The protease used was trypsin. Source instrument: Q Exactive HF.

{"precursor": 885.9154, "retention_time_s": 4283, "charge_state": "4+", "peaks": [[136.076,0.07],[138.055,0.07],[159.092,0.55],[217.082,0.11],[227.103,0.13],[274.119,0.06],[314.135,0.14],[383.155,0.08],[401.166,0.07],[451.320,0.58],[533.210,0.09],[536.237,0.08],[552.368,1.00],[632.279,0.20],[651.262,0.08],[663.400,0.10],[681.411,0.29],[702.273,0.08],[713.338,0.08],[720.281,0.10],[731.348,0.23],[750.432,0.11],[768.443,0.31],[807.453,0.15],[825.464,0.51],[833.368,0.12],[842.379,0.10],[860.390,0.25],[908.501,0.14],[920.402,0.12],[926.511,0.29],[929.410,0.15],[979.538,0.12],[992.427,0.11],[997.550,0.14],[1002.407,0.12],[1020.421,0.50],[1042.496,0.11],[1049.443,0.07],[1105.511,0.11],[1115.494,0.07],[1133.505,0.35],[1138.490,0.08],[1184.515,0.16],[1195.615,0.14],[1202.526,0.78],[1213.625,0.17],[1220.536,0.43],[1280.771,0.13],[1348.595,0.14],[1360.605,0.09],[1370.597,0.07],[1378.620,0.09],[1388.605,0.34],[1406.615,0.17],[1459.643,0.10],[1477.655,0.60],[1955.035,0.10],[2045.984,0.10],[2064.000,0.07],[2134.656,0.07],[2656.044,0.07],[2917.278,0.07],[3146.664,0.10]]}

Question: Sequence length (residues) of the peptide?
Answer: Residue count: 29.

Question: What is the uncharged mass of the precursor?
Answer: With 1.00728 as the proton mass, (m/z − 1.00728) × 4 = 3539.632 Da.

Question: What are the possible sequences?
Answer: EHEHVVEC[+57.0215]ISWAPESSYSSISEATGSETK[+304.2071] 0.99

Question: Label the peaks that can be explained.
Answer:
| m/z | ion |
|---|---|
| 136.076 | Y immonium |
| 159.092 | W immonium |
| 217.082 | int(ES) |
| 227.103 | int(PE) |
| 274.119 | int(SW) |
| 314.135 | int(PES) |
| 401.166 | int(PESS) |
| 451.320 | y1 |
| 533.210 | b4 |
| 552.368 | y2 |
| 632.279 | b5 |
| 651.262 | int(PESSYS) |
| 663.400 | y3-H2O |
| 681.411 | y3 |
| 713.338 | b6-H2O |
| 731.348 | b6 |
| 750.432 | y4-H2O |
| 768.443 | y4 |
| 807.453 | y5-H2O |
| 825.464 | y5 |
| 842.379 | b7-H2O |
| 860.390 | b7 |
| 908.501 | y6-H2O |
| 926.511 | y6 |
| 979.538 | y7-H2O |
| 992.427 | a8 |
| 997.550 | y7 |
| 1002.407 | b8-H2O |
| 1020.421 | b8 |
| 1105.511 | a9 |
| 1115.494 | b9-H2O |
| 1133.505 | b9 |
| 1195.615 | y9-H2O |
| 1202.526 | b10-H2O |
| 1213.625 | y9 |
| 1220.536 | b10 |
| 1378.620 | a11 |
| 1388.605 | b11-H2O |
| 1406.615 | b11 |
| 1459.643 | b12-H2O |
| 1477.655 | b12 |
| 2045.984 | y17-H2O |
| 2064.000 | y17 |

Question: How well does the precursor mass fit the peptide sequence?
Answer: The theoretical value, m/z 885.9154, yields a relative error of +0.1 ppm.

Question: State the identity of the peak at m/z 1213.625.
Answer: Ion: y9. m/z: 1213.625. Corresponds to the last 9 residues (SEATGSETK), charge 1+.

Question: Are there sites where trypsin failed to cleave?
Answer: No missed cleavages.